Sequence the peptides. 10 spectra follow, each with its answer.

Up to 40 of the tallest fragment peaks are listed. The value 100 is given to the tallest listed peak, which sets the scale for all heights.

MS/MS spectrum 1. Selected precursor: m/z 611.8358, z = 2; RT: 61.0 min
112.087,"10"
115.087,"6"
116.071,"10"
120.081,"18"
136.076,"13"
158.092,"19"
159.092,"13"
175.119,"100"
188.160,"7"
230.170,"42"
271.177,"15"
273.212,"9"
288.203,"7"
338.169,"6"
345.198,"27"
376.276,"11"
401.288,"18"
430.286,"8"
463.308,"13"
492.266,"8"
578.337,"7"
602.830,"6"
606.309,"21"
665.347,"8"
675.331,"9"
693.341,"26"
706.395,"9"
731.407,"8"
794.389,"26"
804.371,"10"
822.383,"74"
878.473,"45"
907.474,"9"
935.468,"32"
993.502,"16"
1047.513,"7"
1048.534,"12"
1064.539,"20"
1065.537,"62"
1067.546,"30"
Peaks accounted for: y1 +R (175.119), y2 +L (288.203), y3 +L (401.288), y6 +NSE (731.407), y7 +F (878.473), b1 +(+229.16)-D (345.198), b2 +F (492.266), b3 +N (606.309), b4 +S (693.341), b5 +E (822.383), b6 +L (935.468), y1-NH3 (158.092), y2-NH3 (271.177), b4-H2O (675.331), b5-H2O (804.371), a4 (665.347), a5 (794.389), a6 (907.474), precursor-H2O^2 (602.830), immonium R-NH3 (112.087), immonium F (120.081), cleaved tag (230.170)
Sequence: (+229.16)-DFNSELLR
Posterior probability: 0.99
Alternatives: none
Chemical formula: C51[13C]4H88N13[15N]O17
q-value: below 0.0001
Order not fixed by the main ion series: none

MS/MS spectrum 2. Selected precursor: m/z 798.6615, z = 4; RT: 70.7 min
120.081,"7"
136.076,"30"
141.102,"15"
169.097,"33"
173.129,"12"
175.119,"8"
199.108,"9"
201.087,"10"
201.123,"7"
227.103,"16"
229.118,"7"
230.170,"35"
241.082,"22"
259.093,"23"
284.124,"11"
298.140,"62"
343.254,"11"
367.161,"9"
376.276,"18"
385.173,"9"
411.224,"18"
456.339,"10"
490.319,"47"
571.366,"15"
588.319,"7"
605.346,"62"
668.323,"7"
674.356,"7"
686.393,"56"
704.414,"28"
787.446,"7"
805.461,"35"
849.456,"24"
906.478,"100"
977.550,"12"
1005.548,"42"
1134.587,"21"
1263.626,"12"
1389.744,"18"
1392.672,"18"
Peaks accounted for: y1 +K(+229.16) (376.276), y2 +N (490.319), y3 +D (605.346), y4 +V (704.414), y5 +T (805.461), y11 (1389.744), b1 +(+229.16)-L (343.254), b2 +I (456.339), b3 +D (571.366), b4 +D (686.393), b5 +Y (849.456), b6 +G (906.478), b7 +V (1005.548), b8 +E (1134.587), b9 +E (1263.626), b10 +E (1392.672), y3-NH3 (588.319), y5-H2O (787.446), a7 (977.550), int. PA-CO (141.102), int. PA (169.097), int. SL-CO (173.129), int. EP-CO (199.108), int. AE (201.087), int. SL (201.123), int. EP (227.103), int. ID (229.118), int. EE-H2O (241.082), int. EE (259.093), int. PEG (284.124), int. EPA (298.140), int. PEGT (385.173), int. PAEL (411.224), immonium Y (136.076), cleaved tag (230.170)
Sequence: (+229.16)-LIDDYGVEEEPAELPEGTSLTVDNK(+229.16)
Posterior probability: 0.99
Alternatives: none
Chemical formula: C134[13C]8H225N29[15N]2O51
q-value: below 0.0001
Order not fixed by the main ion series: P11-L14, P15-L20

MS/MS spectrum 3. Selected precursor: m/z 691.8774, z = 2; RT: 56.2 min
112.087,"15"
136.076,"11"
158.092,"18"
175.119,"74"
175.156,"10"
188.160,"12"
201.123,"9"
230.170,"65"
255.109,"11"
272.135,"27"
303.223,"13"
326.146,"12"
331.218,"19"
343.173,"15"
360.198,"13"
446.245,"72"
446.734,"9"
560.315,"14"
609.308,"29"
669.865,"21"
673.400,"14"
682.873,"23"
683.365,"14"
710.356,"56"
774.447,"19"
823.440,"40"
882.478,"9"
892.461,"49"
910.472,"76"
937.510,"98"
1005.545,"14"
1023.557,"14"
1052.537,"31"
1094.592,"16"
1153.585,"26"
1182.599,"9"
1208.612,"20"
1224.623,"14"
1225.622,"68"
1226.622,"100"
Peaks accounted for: y1 +R (175.119), y3 +AN (360.198), y5 +SI (560.315), y6 +L (673.400), y7 +T (774.447), y8 +Y (937.510), y9 +D (1052.537), b1 +(+229.16)-T (331.218), b2 +D (446.245), b3 +Y (609.308), b4 +T (710.356), b5 +L (823.440), b6 +S (910.472), b7 +I (1023.557), b8 +A (1094.592), y1-NH3 (158.092), y2-NH3 (272.135), y3-NH3 (343.173), b6-H2O (892.461), b7-H2O (1005.545), a1 (303.223), a6 (882.478), precursor-H2O^2 (682.873), precursor-NH3^2 (683.365), int. LS (201.123), immonium R-NH3 (112.087), immonium Y (136.076), cleaved tag (230.170)
Sequence: (+229.16)-TDYTLSIANR
Posterior probability: 0.99
Alternatives: none
Chemical formula: C57[13C]4H100N15[15N]O20
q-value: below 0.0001
Order not fixed by the main ion series: none

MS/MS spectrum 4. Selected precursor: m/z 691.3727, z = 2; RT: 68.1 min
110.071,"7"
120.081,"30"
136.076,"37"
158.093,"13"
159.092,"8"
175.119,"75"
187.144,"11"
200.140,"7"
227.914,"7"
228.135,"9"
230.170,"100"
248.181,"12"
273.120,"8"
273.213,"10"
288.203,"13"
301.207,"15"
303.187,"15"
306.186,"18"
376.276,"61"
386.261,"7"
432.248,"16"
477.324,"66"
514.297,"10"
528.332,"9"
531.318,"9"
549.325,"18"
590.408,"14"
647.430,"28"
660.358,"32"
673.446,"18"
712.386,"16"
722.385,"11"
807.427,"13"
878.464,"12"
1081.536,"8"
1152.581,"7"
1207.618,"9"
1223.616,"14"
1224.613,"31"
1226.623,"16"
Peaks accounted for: y1 +R (175.119), y6 (722.385), y9 +MVE (1081.536), b1 +(+229.16)-A (301.207), b2 +M (432.248), b3 +V (531.318), b4 +E (660.358), b5 +F (807.427), b6 +A (878.464), b9 +TLD (1207.618), y1-NH3 (158.093), y2-NH3 (273.120), a1 (273.213), immonium F (120.081), cleaved tag (230.170)
Sequence: (+229.16)-AMVEFATLDR
Posterior probability: 0.99
Alternatives: none
Chemical formula: C58[13C]4H101N14[15N]O18S
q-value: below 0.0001
Order not fixed by the main ion series: T7-D9

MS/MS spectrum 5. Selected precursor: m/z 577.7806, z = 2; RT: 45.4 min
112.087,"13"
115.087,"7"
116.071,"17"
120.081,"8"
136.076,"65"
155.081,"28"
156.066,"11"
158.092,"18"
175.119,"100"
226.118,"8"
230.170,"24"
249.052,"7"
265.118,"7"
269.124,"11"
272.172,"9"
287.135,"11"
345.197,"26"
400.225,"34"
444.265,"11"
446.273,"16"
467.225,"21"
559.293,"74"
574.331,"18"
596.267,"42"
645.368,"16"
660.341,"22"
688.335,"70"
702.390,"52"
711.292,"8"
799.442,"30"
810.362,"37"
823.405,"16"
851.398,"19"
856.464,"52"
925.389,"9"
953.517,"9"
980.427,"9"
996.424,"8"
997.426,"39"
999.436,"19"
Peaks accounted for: y1 +R (175.119), y3 +YE (467.225), y4 +E (596.267), y5 +D (711.292), y6 +V (810.362), b1 +(+229.16)-D (345.197), b2 +V (444.265), b3 +D (559.293), b4 +E (688.335), b5 +Y (851.398), y1-NH3 (158.092), y2-NH3 (287.135), a4 (660.341), a5 (823.405), immonium R-NH3 (112.087), immonium Y (136.076), cleaved tag (230.170)
Sequence: (+229.16)-DVDEYER
Posterior probability: 0.99
Alternatives: none
Chemical formula: C46[13C]4H76N11[15N]O19
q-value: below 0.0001
Order not fixed by the main ion series: none

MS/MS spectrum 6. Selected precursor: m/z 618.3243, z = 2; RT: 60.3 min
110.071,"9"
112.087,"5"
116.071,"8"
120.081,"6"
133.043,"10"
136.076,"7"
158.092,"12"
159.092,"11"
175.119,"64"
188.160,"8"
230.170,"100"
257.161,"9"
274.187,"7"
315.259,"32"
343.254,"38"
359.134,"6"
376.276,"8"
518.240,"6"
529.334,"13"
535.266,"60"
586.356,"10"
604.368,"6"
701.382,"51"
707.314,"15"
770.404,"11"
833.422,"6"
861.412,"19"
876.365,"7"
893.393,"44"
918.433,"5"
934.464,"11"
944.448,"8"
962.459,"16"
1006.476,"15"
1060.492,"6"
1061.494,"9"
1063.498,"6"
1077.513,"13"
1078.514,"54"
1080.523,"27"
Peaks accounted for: y1 +R (175.119), y2 +V (274.187), y4 +C(+57.02)T (535.266), y6 +GD (707.314), y7 +W (893.393), b1 +(+229.16)-I (343.254), b2 +W (529.334), b3 +G (586.356), b4 +D (701.382), b5 +C(+57.02) (861.412), b6 +T (962.459), y1-NH3 (158.092), y2-NH3 (257.161), y4-NH3 (518.240), y7-NH3 (876.365), b6-H2O (944.448), a1 (315.259), a5 (833.422), a6 (934.464), int. WGD (359.134), immonium R-NH3 (112.087), immonium C(cam) (133.043), immonium W (159.092), cleaved tag (230.170)
Sequence: (+229.16)-IWGDC(+57.02)TVR
Posterior probability: 0.99
Alternatives: none
Chemical formula: C51[13C]4H87N14[15N]O15S
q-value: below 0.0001
Order not fixed by the main ion series: none

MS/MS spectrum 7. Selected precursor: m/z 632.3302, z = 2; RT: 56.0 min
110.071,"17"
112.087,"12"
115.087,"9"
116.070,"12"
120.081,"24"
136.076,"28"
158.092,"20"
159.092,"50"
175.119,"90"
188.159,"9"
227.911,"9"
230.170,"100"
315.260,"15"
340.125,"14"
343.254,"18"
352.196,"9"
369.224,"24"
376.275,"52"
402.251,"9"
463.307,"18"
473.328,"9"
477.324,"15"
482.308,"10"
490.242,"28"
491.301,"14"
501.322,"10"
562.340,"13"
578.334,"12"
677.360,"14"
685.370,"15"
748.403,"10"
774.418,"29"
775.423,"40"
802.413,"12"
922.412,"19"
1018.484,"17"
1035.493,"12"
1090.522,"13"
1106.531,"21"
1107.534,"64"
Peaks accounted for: y1 +R (175.119), y3 +WE (490.242), b1 +(+229.16)-L (343.254), b5 (774.418), y1-NH3 (158.092), a1 (315.260), immonium R-NH3 (112.087), immonium W (159.092), cleaved tag (230.170)
Sequence: (+229.16)-LTSQDWER
Posterior probability: 0.90
Alternatives: none
Chemical formula: C52[13C]4H87N14[15N]O18
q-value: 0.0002
Order not fixed by the main ion series: T2-D5, W6-E7

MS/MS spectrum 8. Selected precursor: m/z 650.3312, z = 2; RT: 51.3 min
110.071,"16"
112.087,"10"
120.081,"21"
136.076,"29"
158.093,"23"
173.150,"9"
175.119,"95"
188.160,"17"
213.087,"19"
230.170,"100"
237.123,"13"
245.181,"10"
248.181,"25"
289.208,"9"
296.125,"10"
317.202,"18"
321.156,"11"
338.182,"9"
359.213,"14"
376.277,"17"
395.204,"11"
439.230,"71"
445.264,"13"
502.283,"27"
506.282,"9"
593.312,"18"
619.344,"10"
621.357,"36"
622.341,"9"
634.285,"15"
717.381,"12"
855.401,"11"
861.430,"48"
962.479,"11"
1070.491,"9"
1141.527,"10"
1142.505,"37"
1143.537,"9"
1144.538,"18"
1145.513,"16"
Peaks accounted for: y1 +R (175.119), y2 +Y (338.182), y3 +T (439.230), y7 (855.401), b1 +(+229.16)-S (317.202), b2 +Q (445.264), b3 +G (502.283), b6 +FPD (861.430), b7 +T (962.479), y1-NH3 (158.093), y2-NH3 (321.156), y5-NH3 (634.285), a1 (289.208), int. PD (213.087), immonium R-NH3 (112.087), immonium F (120.081), immonium Y (136.076), cleaved tag (230.170)
Sequence: (+229.16)-SQGFPDTYR
Posterior probability: 0.99
Alternatives: none
Chemical formula: C55[13C]4H87N14[15N]O18
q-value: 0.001
Order not fixed by the main ion series: F4-D6

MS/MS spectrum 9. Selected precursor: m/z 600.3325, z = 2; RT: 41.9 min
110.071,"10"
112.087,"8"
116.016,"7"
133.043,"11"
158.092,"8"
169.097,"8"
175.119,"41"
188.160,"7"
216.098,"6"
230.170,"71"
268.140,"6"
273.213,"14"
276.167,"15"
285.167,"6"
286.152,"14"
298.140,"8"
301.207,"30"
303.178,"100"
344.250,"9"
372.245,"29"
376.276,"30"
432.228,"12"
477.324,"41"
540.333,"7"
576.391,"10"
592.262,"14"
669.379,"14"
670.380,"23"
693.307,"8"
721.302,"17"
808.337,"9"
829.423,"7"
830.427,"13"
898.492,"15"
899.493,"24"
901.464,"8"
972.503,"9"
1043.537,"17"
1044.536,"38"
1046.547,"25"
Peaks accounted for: y1 +R (175.119), y2 +Q (303.178), b1 +(+229.16)-A (301.207), b2 +A (372.245), b4 +PA (540.333), b5 +E (669.379), y1-NH3 (158.092), y2-H2O (285.167), y2-NH3 (286.152), a1 (273.213), a2 (344.250), int. PAE (298.140), immonium R-NH3 (112.087), cleaved tag (230.170)
Sequence: (+229.16)-AAPAEIDQR
Posterior probability: 0.99
Alternatives: none
Chemical formula: C48[13C]4H87N14[15N]O17
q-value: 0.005
Order not fixed by the main ion series: P3-A4, I6-D7

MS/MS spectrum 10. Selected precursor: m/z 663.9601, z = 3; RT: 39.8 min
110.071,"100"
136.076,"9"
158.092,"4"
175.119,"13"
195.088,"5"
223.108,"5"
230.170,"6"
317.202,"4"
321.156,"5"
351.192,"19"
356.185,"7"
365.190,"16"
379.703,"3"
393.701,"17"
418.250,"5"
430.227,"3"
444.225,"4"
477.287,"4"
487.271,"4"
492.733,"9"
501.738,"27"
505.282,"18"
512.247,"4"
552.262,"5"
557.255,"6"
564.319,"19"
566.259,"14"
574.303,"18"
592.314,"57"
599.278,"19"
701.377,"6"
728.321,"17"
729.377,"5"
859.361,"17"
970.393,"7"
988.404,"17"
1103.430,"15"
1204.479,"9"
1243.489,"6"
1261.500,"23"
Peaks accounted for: y1 +R (175.119), y4 +SSY (512.247), y5 +S (599.278), y6 +E (728.321), y7 +M (859.361), y8 +E (988.404), y9 +D (1103.430), y10 +T (1204.479), y11 +G (1261.500), b1 +(+229.16)-S (317.202), b2 +T (418.250), b3 +S (505.282), b4 +S (592.314), b5 +H (729.377), b5^2 (365.190), b6^2 +G (393.701), b7^2 +T (444.225), b8^2 +D (501.738), b9^2 +E (566.259), y1-NH3 (158.092), y2-NH3 (321.156), y8-H2O (970.393), y11-H2O (1243.489), b3-H2O (487.271), b4-H2O (574.303), b5-H2O^2 (356.185), b8-H2O^2 (492.733), b9-H2O^2 (557.255), a3 (477.287), a4 (564.319), a5 (701.377), int. HG (195.088), immonium H (110.071), immonium Y (136.076), cleaved tag (230.170)
Sequence: (+229.16)-STSSHGTDEMESSSYR
Posterior probability: 0.99
Alternatives: none
Chemical formula: C76[13C]4H125N22[15N]O34S
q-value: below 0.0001
Order not fixed by the main ion series: S13-Y15

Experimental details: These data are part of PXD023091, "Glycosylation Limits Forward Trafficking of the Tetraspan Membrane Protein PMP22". The sample derives from Homo sapiens. The sample: strain: HEK293; material: cell lysate; treatment: anti-myc co-immunoprecipitation (PMP22 bait); extract: anti-myc immunoprecipitate; method: TMT 6-plex, MudPIT LC-MS/MS. Enzyme: trypsin. For these spectra the fragmentation method was HCD.